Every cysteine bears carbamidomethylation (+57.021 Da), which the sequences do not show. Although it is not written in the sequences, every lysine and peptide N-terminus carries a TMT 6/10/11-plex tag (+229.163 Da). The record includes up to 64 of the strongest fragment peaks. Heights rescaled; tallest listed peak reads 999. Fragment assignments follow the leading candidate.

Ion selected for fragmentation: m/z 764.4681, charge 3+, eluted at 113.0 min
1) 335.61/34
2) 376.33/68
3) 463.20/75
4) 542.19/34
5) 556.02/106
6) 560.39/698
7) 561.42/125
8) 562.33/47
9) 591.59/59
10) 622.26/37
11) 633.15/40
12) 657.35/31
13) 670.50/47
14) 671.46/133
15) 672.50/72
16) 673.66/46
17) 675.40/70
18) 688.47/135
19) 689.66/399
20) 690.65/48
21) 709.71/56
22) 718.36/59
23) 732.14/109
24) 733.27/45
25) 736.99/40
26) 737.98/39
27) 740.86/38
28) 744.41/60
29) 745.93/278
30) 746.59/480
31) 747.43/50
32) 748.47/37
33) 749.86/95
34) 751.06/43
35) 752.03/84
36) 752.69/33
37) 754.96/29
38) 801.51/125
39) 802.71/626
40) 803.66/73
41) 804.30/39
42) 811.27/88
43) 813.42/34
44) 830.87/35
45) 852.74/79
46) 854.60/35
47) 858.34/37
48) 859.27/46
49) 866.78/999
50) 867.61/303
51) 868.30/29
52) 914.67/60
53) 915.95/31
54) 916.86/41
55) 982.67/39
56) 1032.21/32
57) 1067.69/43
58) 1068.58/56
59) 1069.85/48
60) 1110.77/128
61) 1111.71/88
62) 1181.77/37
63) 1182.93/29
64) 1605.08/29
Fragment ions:
| m/z | ion |
|---|---|
| 376.33 | y1 +K |
| 463.20 | y2 +S |
| 560.39 | y3 +P |
| 688.47 | y4 +Q |
| 801.51 | y5 +L |
| 914.67 | y6 +L |
| 1181.77 | y9 +PGL |
| 591.59 | y9++ |
| 982.67 | b7 |
| 1110.77 | b8 +Q |
| 556.02 | b8++ |
| 689.66 | b11++ +PGL |
| 745.93 | b12++ +L |
| 802.71 | b13++ +L |
| 866.78 | b14++ +Q |
| 670.50 | y4-H2O |
| 671.46 | y4-NH3 |
| 1067.69 | y8-NH3 |
| 736.99 | b12-H2O++ |
| 561.42 | y3 iso1 |
| 672.50 | y4-NH3 iso1 |
| 1111.71 | b8 iso1 |
| 1182.93 | y9 iso1 |
Match: SLREPVAQPGLLLQPSK - 99%
Chemical formula: C98[13C]8H181N25[15N]2O28
Precursor mass error: +2.0 ppm
Organism: Homo sapiens
Residues the ladder does not order: S1-A7, P9-L11

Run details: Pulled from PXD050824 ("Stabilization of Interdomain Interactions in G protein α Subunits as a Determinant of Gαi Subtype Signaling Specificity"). The biological source of the sample is Homo sapiens. Protein digestion was performed with trypsin. MS2 spectra: CID, acquired on Orbitrap Fusion. Fragment m/z values are accurate only to about 0.5.